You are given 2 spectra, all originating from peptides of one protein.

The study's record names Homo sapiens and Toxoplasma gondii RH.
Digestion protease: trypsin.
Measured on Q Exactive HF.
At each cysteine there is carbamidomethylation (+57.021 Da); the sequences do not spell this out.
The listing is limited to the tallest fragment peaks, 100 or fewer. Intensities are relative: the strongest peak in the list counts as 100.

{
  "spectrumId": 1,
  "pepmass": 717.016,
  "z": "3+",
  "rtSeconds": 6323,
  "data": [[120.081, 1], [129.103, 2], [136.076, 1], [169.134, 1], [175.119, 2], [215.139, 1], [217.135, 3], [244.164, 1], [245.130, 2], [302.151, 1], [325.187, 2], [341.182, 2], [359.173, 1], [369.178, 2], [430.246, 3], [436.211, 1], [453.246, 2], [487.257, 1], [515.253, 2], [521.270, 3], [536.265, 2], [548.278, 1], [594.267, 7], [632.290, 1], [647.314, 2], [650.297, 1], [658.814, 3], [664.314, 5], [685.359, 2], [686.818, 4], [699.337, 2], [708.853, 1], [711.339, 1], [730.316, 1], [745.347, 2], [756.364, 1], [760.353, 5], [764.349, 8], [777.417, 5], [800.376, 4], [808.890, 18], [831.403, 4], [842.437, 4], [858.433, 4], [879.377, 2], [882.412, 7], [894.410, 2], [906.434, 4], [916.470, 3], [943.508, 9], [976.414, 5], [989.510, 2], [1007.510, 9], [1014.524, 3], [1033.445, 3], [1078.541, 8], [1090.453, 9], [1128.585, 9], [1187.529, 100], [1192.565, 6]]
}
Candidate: QGSLFPFGKPGGPDNEGTTSR
Conf.: 0.99
Ions assigned: 120.081 imm F | 175.119 y1 | 245.130 int FP | 302.151 int PFG | 369.178 b4-17 | 430.246 int PFGK | 515.253 b5-18 | 521.270 y5 | 594.267 y12^2+ | 632.290 y6-18 | 686.818 y14^2+ | 711.339 precursor-17^3+ | 760.353 y15^2+ | 764.349 y7 | 800.376 y16-17^2+ | 808.890 y16^2+ | 879.377 y8 | 882.412 y17^2+ | 976.414 y9 | 1033.445 y10 | 1187.529 y12

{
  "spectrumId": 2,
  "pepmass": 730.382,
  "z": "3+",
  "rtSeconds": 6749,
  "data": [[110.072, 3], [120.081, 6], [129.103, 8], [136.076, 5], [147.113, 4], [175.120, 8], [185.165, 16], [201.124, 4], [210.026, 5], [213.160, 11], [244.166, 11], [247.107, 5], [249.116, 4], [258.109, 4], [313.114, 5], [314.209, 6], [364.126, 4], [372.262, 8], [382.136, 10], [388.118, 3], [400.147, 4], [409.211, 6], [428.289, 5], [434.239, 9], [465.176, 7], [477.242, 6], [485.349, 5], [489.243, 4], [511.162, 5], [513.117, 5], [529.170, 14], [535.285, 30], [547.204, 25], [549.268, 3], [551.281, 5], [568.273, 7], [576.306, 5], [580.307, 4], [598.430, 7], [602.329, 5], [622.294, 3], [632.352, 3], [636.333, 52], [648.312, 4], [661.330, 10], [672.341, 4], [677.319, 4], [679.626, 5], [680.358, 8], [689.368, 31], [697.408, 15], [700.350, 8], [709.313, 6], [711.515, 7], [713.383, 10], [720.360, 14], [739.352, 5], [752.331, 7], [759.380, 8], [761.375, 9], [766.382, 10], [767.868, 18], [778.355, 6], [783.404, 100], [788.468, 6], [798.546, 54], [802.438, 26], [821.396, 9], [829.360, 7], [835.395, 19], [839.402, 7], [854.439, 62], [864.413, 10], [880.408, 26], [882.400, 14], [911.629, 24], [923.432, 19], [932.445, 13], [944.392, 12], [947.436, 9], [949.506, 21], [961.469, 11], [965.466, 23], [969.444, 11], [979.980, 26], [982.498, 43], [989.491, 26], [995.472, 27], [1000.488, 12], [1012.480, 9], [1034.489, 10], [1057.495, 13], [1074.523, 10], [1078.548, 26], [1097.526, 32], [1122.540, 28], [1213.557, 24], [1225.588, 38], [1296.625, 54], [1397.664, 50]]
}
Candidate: LVLSIEHTAQDQAFTTSATR
Conf.: 0.99
Ions assigned: 110.072 imm H | 120.081 imm F | 175.120 y1 | 185.165 a2 | 201.124 int LS | 213.160 b2 | 314.209 int LSI | 434.239 y4 | 535.285 y5 | 549.268 y10^2+ | 636.333 y6 | 766.382 y7-17 | 767.868 y14^2+ | 783.404 y7 | 854.439 y8 | 932.445 y17^2+ | 965.466 y9-17 | 979.980 y18-18^2+ | 982.498 y9 | 1097.526 y10 | 1225.588 y11 | 1296.625 y12 | 1397.664 y13

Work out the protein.
NAD(+) synthase (glutamine-hydrolyzing) (BN1205_017020, B9Q5R8, Toxoplasma gondii).

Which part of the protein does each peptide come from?
QGSLFPFGKPGGPDNEGTTSR (601-621), LVLSIEHTAQDQAFTTSATR (807-826).

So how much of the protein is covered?
Coverage by residue: 41 of 862 (5%).